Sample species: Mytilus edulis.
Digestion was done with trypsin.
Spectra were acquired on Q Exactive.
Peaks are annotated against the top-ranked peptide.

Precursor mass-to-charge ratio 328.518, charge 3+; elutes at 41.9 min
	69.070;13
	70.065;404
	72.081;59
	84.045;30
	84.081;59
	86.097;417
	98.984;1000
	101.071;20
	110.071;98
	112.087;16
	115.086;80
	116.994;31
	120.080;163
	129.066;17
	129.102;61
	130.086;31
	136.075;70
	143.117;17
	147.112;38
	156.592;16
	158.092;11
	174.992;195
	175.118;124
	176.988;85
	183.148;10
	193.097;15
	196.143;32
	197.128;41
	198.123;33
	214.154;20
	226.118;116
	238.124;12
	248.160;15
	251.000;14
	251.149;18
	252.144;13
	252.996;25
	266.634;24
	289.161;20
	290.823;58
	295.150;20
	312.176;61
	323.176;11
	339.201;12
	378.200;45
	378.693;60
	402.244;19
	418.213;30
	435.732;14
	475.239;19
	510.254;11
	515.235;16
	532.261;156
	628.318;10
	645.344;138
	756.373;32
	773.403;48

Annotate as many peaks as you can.
y1 +R at 175.118; y2 +H at 312.176; y2++ at 156.592; y3 +Y at 475.239; y3++ at 238.124; y4 +G at 532.261; y4++ at 266.634; y5 +I at 645.344; y5++ at 323.176; y6 +Q at 773.403; y7++ +P at 435.732; y7+++ at 290.823; b3 +LPQ at 339.201; y1-NH3 at 158.092; y2-NH3 at 295.150; y4-NH3 at 515.235; y5-NH3 at 628.318; y6-NH3 at 756.373; y6-NH3++ at 378.693; a2 at 183.148; internal PQ-CO at 198.123; internal PQ at 226.118; imm. P at 70.065; imm. Q-NH3 at 84.045; imm. L/I at 86.097; imm. Q at 101.071; imm. H at 110.071; imm. R-NH3 at 112.087; imm. Y at 136.075

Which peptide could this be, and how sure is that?
LPQIGYHR
Confidence: near certain